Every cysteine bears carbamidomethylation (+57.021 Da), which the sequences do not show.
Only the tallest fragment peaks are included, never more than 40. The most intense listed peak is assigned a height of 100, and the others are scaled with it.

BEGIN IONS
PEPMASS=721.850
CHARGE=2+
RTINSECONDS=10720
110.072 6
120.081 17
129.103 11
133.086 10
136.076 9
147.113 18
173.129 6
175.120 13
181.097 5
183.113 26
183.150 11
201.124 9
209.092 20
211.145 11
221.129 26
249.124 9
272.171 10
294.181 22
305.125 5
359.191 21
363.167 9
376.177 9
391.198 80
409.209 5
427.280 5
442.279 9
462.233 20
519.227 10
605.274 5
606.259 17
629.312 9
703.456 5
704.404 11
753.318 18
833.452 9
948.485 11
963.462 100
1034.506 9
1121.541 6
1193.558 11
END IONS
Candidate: [-17.0265]-QPISAPLFSCPDK
Certainty: 90%
Mods: cyclisation to pyroglutamate on the N-terminus | Molecular formula: C65H99N15O20S | Taxon: Homo sapiens | Neutral mass: 1441.685 Da
Matched peaks: 120.081 = immonium F, 129.103 = y1-H2O, 147.113 = y1, 173.129 = int(IS-CO), 181.097 = a2, 183.113 = int(IS-H2O), 183.150 = int(PI-CO), 201.124 = int(IS), 209.092 = b2, 211.145 = int(PI), 294.181 = a3, 359.191 = y3, 391.198 = b4-H2O, 409.209 = b4, 462.233 = b5-H2O, 519.227 = y4, 605.274 = int(PLFSC), 606.259 = y5, 753.318 = y6, 963.462 = y8, 1034.506 = y9, 1121.541 = y10

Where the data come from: In terms of species, the sample is from Homo sapiens. Conditions of this sample: strain: HEK293T; material: cells; method: Q Exactive, data-dependent MS/MS. The proteins underwent trypsin digestion. Fragmentation | HCD.